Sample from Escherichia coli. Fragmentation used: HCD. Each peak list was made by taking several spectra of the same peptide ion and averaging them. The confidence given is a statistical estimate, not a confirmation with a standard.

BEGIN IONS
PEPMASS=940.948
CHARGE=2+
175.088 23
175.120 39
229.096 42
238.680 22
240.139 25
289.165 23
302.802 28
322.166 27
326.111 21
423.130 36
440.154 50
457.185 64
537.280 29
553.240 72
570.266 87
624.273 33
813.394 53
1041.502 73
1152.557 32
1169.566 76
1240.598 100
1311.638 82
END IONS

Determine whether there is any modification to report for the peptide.
Yes, as follows: carbamidomethylation on the N-terminus.

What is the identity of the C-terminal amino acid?
Arginine (R)

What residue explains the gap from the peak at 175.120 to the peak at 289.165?
A residue mass of 114.043, that of asparagine (N), matches the observed gap of 114.045.

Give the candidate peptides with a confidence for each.
[+57.0215]-NGNNLAAQVEFETFNR
P(correct): 0.99
Lower-ranked matches: n/a

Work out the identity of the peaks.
{"y1": 175.120, "y2": 289.165, "y4": 537.280, "y6": 813.394, "y8": 1041.502, "y9": 1169.566, "y10": 1240.598, "y11": 1311.638, "b2": 229.096, "b4": 457.185, "b5": 570.266, "y9-17": 1152.557, "b3-17": 326.111, "b4-17": 440.154, "b5-17": 553.240, "b6-17": 624.273}